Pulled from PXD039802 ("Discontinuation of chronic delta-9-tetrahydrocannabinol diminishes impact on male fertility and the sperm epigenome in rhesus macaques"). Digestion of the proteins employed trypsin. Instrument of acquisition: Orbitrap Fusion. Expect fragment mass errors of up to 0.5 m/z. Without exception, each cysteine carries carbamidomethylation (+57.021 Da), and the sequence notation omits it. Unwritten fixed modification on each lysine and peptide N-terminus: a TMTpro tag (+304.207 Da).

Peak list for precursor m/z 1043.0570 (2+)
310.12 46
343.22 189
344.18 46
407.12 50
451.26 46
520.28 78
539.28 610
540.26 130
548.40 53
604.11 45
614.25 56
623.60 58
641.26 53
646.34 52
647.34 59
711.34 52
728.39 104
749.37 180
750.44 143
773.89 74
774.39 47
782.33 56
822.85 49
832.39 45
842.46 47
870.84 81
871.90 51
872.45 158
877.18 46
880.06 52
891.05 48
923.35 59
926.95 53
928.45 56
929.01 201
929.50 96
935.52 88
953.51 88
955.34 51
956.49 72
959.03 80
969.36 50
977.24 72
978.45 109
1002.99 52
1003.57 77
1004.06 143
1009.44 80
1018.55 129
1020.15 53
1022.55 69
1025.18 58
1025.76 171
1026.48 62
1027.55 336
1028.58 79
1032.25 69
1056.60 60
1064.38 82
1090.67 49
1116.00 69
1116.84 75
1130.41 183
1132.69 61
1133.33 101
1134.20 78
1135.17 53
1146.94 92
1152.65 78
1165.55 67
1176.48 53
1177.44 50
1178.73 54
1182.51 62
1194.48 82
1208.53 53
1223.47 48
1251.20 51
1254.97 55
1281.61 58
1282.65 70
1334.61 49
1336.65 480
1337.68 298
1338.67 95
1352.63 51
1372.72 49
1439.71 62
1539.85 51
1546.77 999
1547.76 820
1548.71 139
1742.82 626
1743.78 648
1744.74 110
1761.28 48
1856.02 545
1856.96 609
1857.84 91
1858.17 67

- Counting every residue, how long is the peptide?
  16 amino acid residues.

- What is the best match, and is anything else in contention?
  ELVCAGECLPLPVLPN
Conf.: very high

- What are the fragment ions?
  343.22 is y3, 539.28 is y5, 749.37 is y7, 1022.55 is y9, 1208.53 is y11, 1439.71 is y13, 646.34 is b3, 1223.47 is b8, 1336.65 is b9, 1546.77 is b11, 1742.82 is b13, 1856.02 is b14, 540.26 is y5 M+1, 1337.68 is b9 M+1, 1547.76 is b11 M+1, 1743.78 is b13 M+1, 1856.96 is b14 M+1

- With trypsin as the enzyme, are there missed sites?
  No, none.